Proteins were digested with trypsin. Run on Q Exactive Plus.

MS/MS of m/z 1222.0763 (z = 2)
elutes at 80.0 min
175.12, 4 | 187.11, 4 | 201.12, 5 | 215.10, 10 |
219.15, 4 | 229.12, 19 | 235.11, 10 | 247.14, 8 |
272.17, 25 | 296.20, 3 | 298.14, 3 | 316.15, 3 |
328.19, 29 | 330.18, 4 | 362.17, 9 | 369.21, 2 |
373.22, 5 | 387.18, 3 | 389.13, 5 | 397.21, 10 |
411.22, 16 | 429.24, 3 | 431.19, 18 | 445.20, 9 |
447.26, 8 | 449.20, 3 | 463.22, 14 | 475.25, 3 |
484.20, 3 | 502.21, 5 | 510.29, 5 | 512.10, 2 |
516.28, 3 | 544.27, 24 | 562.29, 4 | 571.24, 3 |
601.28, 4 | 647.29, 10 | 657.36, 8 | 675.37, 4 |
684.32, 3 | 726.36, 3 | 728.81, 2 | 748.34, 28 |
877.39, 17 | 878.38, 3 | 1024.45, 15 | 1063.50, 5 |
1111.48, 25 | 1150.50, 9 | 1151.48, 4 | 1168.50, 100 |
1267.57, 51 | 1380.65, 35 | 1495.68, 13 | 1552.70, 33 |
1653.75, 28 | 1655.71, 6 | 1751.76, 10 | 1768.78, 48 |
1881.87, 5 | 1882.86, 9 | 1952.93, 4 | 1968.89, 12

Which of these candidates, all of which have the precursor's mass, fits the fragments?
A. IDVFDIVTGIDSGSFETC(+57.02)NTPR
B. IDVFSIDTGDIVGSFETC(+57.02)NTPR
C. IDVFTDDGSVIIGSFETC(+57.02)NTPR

IDVFSIDTGDIVGSFETC(+57.02)NTPR, candidate B. b and y ions matched to peaks: 13 for A, 23 for B and 13 for C.

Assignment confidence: firm, 99%
What each peak is: y10 at 1168.50, y11 at 1267.57, y16 at 1768.78, y12 at 1380.65, y14 at 1552.70, b3 at 328.19, y6 at 748.34, y15 at 1653.75, y9 at 1111.48, y2 at 272.17, b5-H2O at 544.27, b2 at 229.12, y7 at 877.39, y8 at 1024.45, FSID internal at 463.22, y13 at 1495.68, y18 at 1968.89, y5 at 647.29, y16-NH3 at 1751.76, FS internal at 235.11, DV internal at 215.10, y10-H2O at 1150.50, DVF internal at 362.17, b6-H2O at 657.36, VF internal at 247.14, a4 at 447.26, DTGD internal at 389.13, y3 at 373.22, y17 at 1881.87, a2 at 201.12, b10 at 1063.50, b6 at 675.37, VF-CO internal at 219.15, y10-NH3 at 1151.48, y1 at 175.12, b5 at 562.29, DV-CO internal at 187.11, DVFS internal at 449.20, b4 at 475.25